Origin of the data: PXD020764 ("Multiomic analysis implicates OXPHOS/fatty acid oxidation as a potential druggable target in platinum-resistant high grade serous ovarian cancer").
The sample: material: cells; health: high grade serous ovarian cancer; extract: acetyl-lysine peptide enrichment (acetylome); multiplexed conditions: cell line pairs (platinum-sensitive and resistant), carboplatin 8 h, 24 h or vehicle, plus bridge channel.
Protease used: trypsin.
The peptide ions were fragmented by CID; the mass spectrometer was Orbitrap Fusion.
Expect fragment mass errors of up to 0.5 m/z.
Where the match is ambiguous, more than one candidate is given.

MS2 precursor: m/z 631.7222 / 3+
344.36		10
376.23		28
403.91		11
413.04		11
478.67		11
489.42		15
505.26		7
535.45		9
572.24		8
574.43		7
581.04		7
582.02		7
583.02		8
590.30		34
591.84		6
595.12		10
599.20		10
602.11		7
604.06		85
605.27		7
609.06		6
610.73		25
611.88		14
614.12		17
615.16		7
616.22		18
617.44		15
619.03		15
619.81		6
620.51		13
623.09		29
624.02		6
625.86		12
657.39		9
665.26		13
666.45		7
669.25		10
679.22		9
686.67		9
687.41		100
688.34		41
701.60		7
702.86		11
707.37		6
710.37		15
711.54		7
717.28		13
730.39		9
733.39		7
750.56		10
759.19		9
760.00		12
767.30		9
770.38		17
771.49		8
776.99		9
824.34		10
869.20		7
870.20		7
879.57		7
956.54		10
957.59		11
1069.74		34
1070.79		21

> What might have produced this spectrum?
[TMT6plex]-QLWIWLHPTLK[TMT6plex]
Estimated confidence: 99%

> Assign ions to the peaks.
344.36	y4++
376.23	y1
413.04	y5++ or y8+++
478.67	b5++
489.42	y2
535.45	b6++
590.30	y3
604.06	b7++
619.03	y8++
625.86	prec-H2O+++
657.39	b3
687.41	y4
688.34	y4 13C
702.86	b9++ or y9-H2O++
750.56	b10-H2O++
770.38	b4
771.49	b4 13C
824.34	y5
956.54	b5
1069.74	b6
1070.79	b6 13C

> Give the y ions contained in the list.
y1, y2, y3, y4, y5 and y8.

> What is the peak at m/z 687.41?
At m/z 687.41 the ion is y4, which denotes the last 4 residues (PTLK), charge 1+.

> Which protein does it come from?
Ribonucleases P/MRP protein subunit POP1 (POP1, Q99575), residues 326 to 336.

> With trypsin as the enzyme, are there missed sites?
None present.